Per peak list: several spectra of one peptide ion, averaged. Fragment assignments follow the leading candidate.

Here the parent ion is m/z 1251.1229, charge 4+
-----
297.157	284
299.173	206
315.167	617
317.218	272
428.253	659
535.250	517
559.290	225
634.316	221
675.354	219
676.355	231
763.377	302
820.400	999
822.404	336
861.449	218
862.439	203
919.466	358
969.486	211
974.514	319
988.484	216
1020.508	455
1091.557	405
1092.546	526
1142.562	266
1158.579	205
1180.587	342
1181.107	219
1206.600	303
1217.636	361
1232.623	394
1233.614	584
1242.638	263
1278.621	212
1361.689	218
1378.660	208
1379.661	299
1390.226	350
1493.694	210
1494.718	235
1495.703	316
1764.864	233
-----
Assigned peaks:
317.22,y3
676.36,y6
763.38,y7
820.40,y8
919.47,y9
1020.51,y10
1091.56,y11
1378.66,y13
1493.69,y14
862.44,y16^2
1361.69,b38^3
428.25,y4-NH3
1494.72,y28-NH3^2
297.16,int(NTV-H2O)
299.17,int(QIG)
315.17,int(NTV)
1092.55,y11 isotope
1379.66,y13 isotope
Candidate: PAAVRQGAFIARNTVLM(+15.99)PSYVNIGAYVDEGTMVDTWATVGSC(+57.02)AQIGK
How sure: low
Not ruled out: PAAVRQGAFIARNTVLMPSYVNIGAYVDEGTM(+15.99)VDTWATVGSC(+57.02)AQIGK [very low]
These differ only in where the modification sits.

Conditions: Sample from Escherichia coli. Fragmentation: HCD.